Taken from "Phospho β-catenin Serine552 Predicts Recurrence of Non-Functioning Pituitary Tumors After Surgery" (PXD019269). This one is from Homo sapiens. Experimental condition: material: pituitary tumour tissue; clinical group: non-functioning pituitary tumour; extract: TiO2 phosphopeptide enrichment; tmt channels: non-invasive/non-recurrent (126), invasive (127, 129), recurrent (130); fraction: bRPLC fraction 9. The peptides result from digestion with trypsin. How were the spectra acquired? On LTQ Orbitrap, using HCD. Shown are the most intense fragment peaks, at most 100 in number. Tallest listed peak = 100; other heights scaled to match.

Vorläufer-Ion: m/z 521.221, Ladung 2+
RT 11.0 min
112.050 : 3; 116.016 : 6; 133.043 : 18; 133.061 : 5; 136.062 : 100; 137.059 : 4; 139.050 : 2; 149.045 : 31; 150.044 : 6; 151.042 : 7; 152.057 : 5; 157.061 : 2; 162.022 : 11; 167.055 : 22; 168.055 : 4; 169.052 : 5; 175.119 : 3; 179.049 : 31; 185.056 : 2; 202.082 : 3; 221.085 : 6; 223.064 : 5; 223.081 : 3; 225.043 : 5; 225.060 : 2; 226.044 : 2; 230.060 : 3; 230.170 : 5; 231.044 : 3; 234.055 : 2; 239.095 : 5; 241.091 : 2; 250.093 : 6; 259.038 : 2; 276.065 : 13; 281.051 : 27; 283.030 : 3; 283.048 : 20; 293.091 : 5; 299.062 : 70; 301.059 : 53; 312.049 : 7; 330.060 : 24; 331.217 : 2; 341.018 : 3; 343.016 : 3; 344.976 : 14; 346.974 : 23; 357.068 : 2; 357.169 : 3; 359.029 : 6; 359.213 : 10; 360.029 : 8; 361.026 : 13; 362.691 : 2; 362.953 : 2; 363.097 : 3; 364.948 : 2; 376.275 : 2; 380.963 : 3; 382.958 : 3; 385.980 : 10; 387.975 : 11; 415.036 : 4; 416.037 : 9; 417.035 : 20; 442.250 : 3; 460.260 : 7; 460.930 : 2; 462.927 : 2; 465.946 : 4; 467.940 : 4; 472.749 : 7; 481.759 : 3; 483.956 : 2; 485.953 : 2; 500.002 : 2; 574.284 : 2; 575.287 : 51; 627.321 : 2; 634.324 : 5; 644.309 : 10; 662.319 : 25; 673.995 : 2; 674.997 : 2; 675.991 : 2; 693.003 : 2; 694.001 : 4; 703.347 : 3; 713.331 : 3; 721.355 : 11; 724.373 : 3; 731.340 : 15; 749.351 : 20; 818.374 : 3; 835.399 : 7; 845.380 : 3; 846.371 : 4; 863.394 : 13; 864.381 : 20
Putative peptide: (tmt)-ETDSSNC(cam) - firm
PTMs: a TMT 6/10/11-plex tag on the N-terminus and carbamidomethylation on C7
Monoisotopic mass: 1040.4283 Da
Explained intensity: 28%
From protein: Shootin-1 (SHTN1, A0MZ66)
Position in protein: 625-631
Protein's organism: Homo sapiens
Labelled peaks: 133.043 imm. C(cam) | 179.049 y1 | 230.170 intact tag | 276.065 y2-NH3 | 293.091 y2 | 331.217 a1 | 359.213 b1 | 363.097 y3-NH3 | 442.250 b2-H2O | 460.260 b2 | 575.287 b3 | 634.324 a4 | 644.309 b4-H2O | 662.319 b4 | 721.355 a5 | 731.340 b5-H2O | 749.351 b5 | 835.399 a6 | 845.380 b6-H2O | 846.371 b6-NH3 | 863.394 b6